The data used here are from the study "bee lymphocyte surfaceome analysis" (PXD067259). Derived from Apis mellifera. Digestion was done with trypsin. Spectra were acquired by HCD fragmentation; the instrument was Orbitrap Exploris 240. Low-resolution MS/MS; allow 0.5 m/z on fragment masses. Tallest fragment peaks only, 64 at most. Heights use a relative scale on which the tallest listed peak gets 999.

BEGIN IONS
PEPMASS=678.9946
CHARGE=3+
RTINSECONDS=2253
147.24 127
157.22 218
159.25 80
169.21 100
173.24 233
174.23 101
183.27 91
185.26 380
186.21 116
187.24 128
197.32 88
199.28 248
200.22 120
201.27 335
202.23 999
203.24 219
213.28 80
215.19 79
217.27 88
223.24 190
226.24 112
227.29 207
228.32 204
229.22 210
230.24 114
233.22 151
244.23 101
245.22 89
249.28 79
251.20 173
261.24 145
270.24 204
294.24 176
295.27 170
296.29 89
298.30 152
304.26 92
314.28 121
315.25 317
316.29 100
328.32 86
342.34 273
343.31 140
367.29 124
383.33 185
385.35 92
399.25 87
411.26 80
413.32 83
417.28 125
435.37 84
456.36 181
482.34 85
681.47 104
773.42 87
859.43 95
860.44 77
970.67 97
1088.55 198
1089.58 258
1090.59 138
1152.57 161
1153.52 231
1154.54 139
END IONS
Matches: {"SNIILDVKPWDDETDM[+15.9949]K": 0.90}
Modifications: oxidation on M16; Formula: C88H139N21O32S; Calculated monoisotopic mass: 2033.9616 Da; Explained intensity: 25%; Backbone bonds with an ion: 6 of 16; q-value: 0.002; Protein match: Probable elongation factor 1-delta isoform X1 (409015, A0A7M7IGZ1); Position in protein: 341-357
Peak labels: y1+ +K at 147.24, y2+ +M[+15.9949] at 294.24, y7++ at 435.37, y9+ +PW at 1152.57, b2+ +SN at 202.23, b3+ +I at 315.25, b2-NH3+ at 185.26, b3-NH3+ at 298.30, b4-NH3+ at 411.26, immonium W at 159.25